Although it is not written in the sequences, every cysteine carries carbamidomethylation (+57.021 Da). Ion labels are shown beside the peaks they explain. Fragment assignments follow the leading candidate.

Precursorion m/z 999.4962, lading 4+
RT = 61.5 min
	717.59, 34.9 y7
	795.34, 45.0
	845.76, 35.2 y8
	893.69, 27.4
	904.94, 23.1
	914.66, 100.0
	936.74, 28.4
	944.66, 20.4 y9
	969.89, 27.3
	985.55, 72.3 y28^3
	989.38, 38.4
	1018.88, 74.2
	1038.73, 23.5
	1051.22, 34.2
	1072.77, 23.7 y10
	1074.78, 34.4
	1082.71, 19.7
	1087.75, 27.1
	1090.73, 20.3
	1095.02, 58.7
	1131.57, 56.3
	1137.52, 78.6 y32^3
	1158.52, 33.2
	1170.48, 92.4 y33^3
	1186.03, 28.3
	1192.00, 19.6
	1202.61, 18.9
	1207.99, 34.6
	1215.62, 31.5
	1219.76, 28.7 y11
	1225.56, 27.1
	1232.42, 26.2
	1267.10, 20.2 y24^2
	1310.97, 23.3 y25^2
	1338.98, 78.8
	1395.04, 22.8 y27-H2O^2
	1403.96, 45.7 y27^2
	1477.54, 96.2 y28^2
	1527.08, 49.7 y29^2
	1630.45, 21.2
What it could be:
  GSTQIVEEVVFEGSASDLPSRNSSEAVFQVKGPAETSR [90%]
Formula: C170H272N48O63 | Precursor mass error: +0.0 ppm | Intensity explained: 40% | Bonds covered: 12 of 37 | Protein: Synemin (SYNM, A0ABM5EWV9) | Protein's organism: Pogona vitticeps | Observed mass: 3993.956 Da

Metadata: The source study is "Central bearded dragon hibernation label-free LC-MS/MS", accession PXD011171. The biological source of the sample is Pogona vitticeps. Proteolytic enzyme: trypsin. Instrument | Orbitrap Fusion Lumos. Low-resolution MS/MS; allow 0.5 m/z on fragment masses.